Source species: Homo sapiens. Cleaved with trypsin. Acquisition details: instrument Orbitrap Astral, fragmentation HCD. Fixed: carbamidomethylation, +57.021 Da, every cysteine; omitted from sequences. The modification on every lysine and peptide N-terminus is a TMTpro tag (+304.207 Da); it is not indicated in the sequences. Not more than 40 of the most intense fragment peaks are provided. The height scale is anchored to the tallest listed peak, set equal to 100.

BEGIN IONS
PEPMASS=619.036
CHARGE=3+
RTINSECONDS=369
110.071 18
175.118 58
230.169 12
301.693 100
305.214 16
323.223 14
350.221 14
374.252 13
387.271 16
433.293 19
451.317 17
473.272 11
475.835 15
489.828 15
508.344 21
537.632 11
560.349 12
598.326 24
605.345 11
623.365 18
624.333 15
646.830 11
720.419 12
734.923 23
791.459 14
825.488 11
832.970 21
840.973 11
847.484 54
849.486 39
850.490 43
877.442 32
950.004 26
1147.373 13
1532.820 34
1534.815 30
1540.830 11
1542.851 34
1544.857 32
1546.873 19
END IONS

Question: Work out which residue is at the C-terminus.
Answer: Arginine (R).

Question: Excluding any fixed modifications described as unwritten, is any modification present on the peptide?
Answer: No, there is none to report.

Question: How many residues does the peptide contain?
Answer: Number of residues: 10.

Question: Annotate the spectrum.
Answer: 175.118 is y(1)+ +R, 387.271 is y(3)+ +LV, 877.442 is y(7)+, 433.293 is b(2)++ +KQ, 489.828 is b(3)++ +I, 734.923 is b(7)++, 791.459 is b(8)++ +L, 305.214 is cleaved tag

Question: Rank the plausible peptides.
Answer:
  KQITMEELVR (99%)

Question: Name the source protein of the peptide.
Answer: Plectin (PLEC, Q15149), residues 4027 to 4036.

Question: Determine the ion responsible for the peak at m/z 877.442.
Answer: m/z 877.442 corresponds to y(7)+, i.e. the last 7 residues (TMEELVR), charge 1+.

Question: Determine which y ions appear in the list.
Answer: y1, y3 and y7.

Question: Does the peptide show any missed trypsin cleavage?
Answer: After K1; 1 in total.